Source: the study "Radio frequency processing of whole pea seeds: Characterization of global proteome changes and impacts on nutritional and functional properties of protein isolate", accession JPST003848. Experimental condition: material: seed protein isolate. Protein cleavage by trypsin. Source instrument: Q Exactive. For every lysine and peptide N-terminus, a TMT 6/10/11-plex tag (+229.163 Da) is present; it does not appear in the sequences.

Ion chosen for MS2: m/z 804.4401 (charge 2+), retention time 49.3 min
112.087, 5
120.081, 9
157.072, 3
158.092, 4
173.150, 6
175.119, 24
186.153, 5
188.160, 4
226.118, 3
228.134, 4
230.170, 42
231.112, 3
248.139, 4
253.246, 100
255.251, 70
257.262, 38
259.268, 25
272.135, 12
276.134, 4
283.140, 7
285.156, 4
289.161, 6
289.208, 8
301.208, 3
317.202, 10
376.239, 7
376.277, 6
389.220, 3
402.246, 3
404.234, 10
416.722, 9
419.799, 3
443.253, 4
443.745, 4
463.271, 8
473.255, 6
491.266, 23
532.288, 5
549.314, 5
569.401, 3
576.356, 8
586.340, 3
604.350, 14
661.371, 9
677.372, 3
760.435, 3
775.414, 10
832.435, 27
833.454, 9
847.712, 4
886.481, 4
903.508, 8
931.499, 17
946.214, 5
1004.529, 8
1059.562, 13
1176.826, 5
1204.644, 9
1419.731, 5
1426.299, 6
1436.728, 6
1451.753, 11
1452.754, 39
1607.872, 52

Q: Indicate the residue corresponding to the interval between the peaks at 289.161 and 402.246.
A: The residue mass of leucine or isoleucine (L/I) is 113.084, which matches the gap of 113.085.

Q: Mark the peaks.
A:
* 175.12 = y1+
* 289.16 = y2+
* 402.25 = y3+
* 549.31 = y4+
* 677.37 = y5+
* 833.45 = y7+
* 1004.53 = y9+
* 1204.64 = y11+
* 317.20 = b1+
* 404.23 = b2+
* 491.27 = b3+
* 604.35 = b4+
* 661.37 = b5+
* 775.41 = b6+
* 832.44 = b7+
* 931.50 = b8+
* 1059.56 = b9+
* 158.09 = y1-NH3+
* 272.14 = y2-NH3+
* 532.29 = y4-NH3+
* 473.26 = b3-H2O+
* 586.34 = b4-H2O+
* 289.21 = a1+
* 376.24 = a2+
* 463.27 = a3+
* 576.36 = a4+
* 903.51 = a8+
* 1607.87 = p+
* 285.16 = int IGN
* 389.22 = int QFL
* 112.09 = immonium R-NH3
* 120.08 = immonium F
* 230.17 = cleaved tag

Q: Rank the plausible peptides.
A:
1. SSSIGNGVQFLNR (99%)

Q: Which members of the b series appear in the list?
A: b1, b2, b3, b4, b5, b6, b7, b8 and b9.